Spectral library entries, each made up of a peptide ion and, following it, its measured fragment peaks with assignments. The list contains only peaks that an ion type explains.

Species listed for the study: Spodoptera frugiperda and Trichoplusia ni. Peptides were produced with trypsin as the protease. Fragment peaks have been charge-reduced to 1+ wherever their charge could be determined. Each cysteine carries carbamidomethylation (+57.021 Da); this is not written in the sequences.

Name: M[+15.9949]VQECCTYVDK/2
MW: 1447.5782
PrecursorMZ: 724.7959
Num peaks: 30
129.102 13 y1-H2O
130.086 9 y1-NH3
133.043 10 C(cam) immonium
136.076 12 Y immonium
147.113 17 y1
183.113 4 b2-CH4SO
219.116 100 a2
240.098 6 int QE-H2O
244.129 5 y2-H2O
247.111 18 b2
258.109 7 int QE
262.139 37 y2
311.171 10 b3-CH4SO
321.069 4 int CC
361.208 16 y3
375.170 13 b3
404.106 3 int CCT-H2O
418.138 4 int QEC
422.117 4 int CCT
425.149 4 int CTY
524.275 14 y4
625.321 9 y5
785.351 10 y6
807.243 4 b6-NH3
945.379 18 y7
1056.408 5 y8-H2O
1074.423 16 y8
1184.468 12 y9-H2O
1185.458 14 y9-NH3
1202.481 13 y9
Assignment confidence: 99%

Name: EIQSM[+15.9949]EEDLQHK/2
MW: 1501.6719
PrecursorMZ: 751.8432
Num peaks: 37
110.072 34 H immonium
129.102 14 y1-H2O
130.086 12 y1-NH3
147.113 21 y1
188.103 5 int QS-CO
198.087 10 int QS-H2O
215.139 100 a2
216.098 8 int QS
225.123 31 b2-H2O
235.075 7 int SM[+15.9949]
242.150 12 int IQ
243.134 12 b2
266.161 34 y2-H2O
277.085 5 int M[+15.9949]E
284.172 62 y2
346.106 11 int SM[+15.9949]E-H2O
353.182 31 b3-H2O
364.117 5 int SM[+15.9949]E
371.193 9 b3
394.220 12 y3-H2O
395.204 17 y3-NH3
412.231 13 y3
440.213 9 b4-H2O
525.315 26 y4
621.772 20 y10-H2O 2+
640.340 21 y5
769.386 23 y6
880.414 14 y7-H2O
898.427 29 y7
981.462 21 y8-CH4SO
1045.462 11 y8
1068.495 48 y9-CH4SO
1114.473 10 y9-H2O
1132.494 37 y9
1196.555 4 y10-CH4SO
1243.531 10 y10-NH3
1260.550 7 y10
Assignment confidence: 99%

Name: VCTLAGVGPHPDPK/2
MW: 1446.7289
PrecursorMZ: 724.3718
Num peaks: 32
110.072 7 H immonium
129.102 19 y1-H2O
130.086 5 y1-NH3
133.043 6 C(cam) immonium
147.113 17 y1
187.144 6 int TL-CO
215.139 5 int TL
226.155 15 y2-H2O
232.111 9 a2
235.119 8 int PH
244.074 6 int CT-H2O
244.165 100 y2
260.106 31 b2
262.084 5 int CT
292.140 13 int GPH
343.143 17 b3-H2O
350.145 4 int HPD
357.159 8 int CTL-H2O
361.153 20 b3
375.170 8 int CTL
447.200 8 int PHPD
456.245 22 y4
672.343 4 y6-H2O
690.355 8 y6
747.378 25 y7
846.441 9 y8
903.467 37 y9
974.504 39 y10
992.497 8 b10
1087.593 14 y11
1188.637 24 y12
1204.577 30 b12
Assignment confidence: 99%

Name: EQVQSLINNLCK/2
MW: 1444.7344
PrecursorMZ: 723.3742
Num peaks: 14
129.102 79 y1-H2O
130.086 36 y1-NH3
147.113 62 y1
240.098 100 b2-H2O
241.081 18 b2-NH3
258.108 69 b2
307.143 52 y2
339.166 32 b3-H2O
341.218 81 int LIN
534.271 20 y4
648.314 50 y5
761.396 40 y6
961.516 35 y8
1072.548 26 y9-NH3
Assignment confidence: 99%

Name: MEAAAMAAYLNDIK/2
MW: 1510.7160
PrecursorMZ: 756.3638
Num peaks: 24
129.102 30 y1-H2O
130.086 16 y1-NH3
136.076 55 Y immonium
147.113 30 y1
214.119 19 int AAA
233.095 56 a2
260.197 30 y2
261.090 100 b2
272.124 15 int EAA
274.122 17 int AAM
332.127 82 b3
343.161 35 int LND
345.159 14 int AAAM
403.163 18 b4
489.267 34 y4
506.224 20 int YLND
602.353 18 y5
765.415 25 y6
836.457 40 y7
907.487 36 y8
1038.530 27 y9
1109.563 25 y10
1180.604 14 y11
1251.640 15 y12
Assignment confidence: 99%

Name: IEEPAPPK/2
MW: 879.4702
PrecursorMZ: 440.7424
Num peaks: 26
129.103 9 y1-H2O
130.087 8 y1-NH3
141.102 5 int PA-CO
147.113 11 y1
169.097 10 int PA
195.113 2 int PP
215.139 40 a2
226.155 3 y2-H2O
227.103 1 int EP
231.099 1 int EE-CO
241.082 3 int EE-H2O
243.134 28 b2
244.165 17 y2
259.094 5 int EE
266.149 2 int PAP
323.208 7 y3-H2O
338.135 2 int EEP-H2O
341.219 100 y3
356.145 2 int EEP
395.196 1 int EPAP
412.256 7 y4
509.309 18 y5
620.341 13 y6-H2O
638.351 7 y6
749.383 3 y7-H2O
767.394 12 y7
Assignment confidence: 99%